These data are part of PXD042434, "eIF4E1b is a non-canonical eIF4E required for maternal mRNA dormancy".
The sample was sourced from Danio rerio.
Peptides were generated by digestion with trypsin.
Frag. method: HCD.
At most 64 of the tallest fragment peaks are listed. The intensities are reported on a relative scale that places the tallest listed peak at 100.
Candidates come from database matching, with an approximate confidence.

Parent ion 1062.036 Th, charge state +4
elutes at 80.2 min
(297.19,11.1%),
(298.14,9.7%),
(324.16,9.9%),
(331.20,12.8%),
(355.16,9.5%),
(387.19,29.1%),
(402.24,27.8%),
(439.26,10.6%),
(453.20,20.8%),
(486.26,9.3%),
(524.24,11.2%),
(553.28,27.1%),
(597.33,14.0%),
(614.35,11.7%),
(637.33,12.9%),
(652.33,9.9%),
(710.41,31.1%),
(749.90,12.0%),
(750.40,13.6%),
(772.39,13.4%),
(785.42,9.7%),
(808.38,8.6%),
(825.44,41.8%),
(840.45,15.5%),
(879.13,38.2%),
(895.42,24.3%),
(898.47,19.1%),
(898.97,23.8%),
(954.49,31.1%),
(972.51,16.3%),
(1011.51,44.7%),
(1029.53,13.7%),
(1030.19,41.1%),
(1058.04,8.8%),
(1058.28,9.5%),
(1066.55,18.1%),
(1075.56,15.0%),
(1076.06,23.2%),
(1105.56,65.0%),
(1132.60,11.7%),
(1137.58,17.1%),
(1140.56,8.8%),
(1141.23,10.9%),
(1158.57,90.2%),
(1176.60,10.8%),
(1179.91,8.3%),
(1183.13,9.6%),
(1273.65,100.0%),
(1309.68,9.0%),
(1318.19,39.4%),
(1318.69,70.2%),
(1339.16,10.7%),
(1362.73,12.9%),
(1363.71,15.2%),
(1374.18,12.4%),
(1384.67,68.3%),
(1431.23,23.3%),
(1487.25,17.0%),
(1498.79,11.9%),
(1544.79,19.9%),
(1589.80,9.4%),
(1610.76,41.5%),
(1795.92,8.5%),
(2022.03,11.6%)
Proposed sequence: KEEPLLDFGEPEPEPSSTIKPEPEAPKPAPISSFGDASPK
Posterior probability: 0.99
Modifications: none
Elemental formula: C191H294N44O65
Monoisotopic mass: 4244.1053 Da
Backbone bonds with an ion: 21 of 39
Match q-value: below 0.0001
Source protein: Reticulon (rtn4a, Q4G5W2)
Protein's organism: Danio rerio
Neutral mass: 4244.115 Da
Order taken from the database: K1-E3, P4-L5, P11-E12, P13-E14, P15-I19, P21-E22, P23-E24, P26-K27, P30-I31, S33-D36, S38-K40
Fragment assignments:
* 297.19 = internal-APK
* 298.14 = internal-PEA
* 324.16 = internal-PEP
* 331.20 = y3
* 387.19 = b3
* 402.24 = y4
* 439.26 = internal-PLLD
* 453.20 = internal-EPEP
* 486.26 = internal-PSSTI
* 524.24 = internal-PEPEA
* 553.28 = y11^2
* 597.33 = b5
* 614.35 = internal-PSSTIK
* 637.33 = y13^2
* 710.41 = b6
* 749.90 = y15^2
* 750.40 = y15^2 M+1
* 785.42 = y16^2
* 808.38 = y8
* 825.44 = b7
* 879.13 = y26^3
* 895.42 = y9
* 898.47 = y18^2
* 898.97 = y18^2 M+1
* 954.49 = y28^3
* 972.51 = b8
* 1011.51 = y20^2
* 1029.53 = b9
* 1075.56 = y21^2
* 1076.06 = y21^2 M+1
* 1105.56 = y11
* 1140.56 = b10-H2O
* 1158.57 = b10
* 1176.60 = y12
* 1273.65 = y13
* 1309.68 = y26-NH3^2
* 1318.19 = y26^2
* 1318.69 = y26^2 M+1
* 1374.18 = b25^2
* 1384.67 = b12
* 1431.23 = y28^2
* 1487.25 = y29-NH3^2
* 1498.79 = y15
* 1610.76 = b14
* 1795.92 = y18
* 2022.03 = y20